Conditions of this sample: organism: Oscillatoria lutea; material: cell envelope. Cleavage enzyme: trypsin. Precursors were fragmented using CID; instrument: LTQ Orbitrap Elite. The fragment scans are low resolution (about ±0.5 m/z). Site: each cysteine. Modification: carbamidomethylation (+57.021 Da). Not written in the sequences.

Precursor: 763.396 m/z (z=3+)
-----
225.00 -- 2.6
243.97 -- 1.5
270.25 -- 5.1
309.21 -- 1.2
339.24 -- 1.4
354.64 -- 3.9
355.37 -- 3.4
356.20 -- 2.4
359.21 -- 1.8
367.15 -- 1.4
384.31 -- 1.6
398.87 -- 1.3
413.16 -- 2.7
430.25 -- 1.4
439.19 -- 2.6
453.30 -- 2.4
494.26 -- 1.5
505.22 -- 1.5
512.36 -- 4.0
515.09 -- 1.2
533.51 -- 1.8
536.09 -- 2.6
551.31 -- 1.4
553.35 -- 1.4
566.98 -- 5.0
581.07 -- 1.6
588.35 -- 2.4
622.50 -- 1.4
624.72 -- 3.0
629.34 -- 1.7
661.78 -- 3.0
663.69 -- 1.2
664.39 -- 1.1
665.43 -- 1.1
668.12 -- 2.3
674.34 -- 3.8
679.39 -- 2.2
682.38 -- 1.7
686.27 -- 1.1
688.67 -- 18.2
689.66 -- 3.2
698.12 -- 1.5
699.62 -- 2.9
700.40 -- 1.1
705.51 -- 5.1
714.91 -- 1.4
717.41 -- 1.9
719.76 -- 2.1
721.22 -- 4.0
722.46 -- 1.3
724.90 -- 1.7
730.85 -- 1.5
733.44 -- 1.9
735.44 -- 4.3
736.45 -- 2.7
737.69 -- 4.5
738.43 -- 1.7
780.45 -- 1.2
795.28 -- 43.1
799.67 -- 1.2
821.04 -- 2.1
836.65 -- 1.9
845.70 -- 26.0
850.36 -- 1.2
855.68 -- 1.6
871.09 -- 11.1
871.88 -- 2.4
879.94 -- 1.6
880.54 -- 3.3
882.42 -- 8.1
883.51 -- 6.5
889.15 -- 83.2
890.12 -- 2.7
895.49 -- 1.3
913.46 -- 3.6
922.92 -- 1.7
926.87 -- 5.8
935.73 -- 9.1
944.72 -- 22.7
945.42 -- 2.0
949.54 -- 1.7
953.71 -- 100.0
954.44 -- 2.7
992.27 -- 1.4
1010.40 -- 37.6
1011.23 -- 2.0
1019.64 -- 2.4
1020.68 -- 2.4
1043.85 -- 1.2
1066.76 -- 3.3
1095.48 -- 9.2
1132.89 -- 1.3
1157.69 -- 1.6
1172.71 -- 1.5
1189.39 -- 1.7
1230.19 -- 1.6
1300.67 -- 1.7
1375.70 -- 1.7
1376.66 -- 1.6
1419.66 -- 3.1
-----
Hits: {"VGLIESTGGVGADLHFFNDALR": "near certain, 99%"}
Molecular formula: C102H158N28O32
Intensity explained: 66%
From protein: Mce family protein (MXAN_3719, Q1D618)
Protein positions: 405-426
Order not fixed by the main ion series: G8-V10, G11-D13, N18-R22
Annotated peaks:
512.36 b(5)
566.98 y(9)++
588.35 y(5)
679.39 y(12)-H2O++
688.67 y(12)++
735.44 y(6)
795.28 y(15)++
845.70 y(16)++
882.42 y(7)
889.15 y(17)++
913.46 b(10)
944.72 y(18)-H2O++
953.71 y(18)++
1010.40 y(19)++
1019.64 y(8)
1066.76 y(20)++
1095.48 y(21)++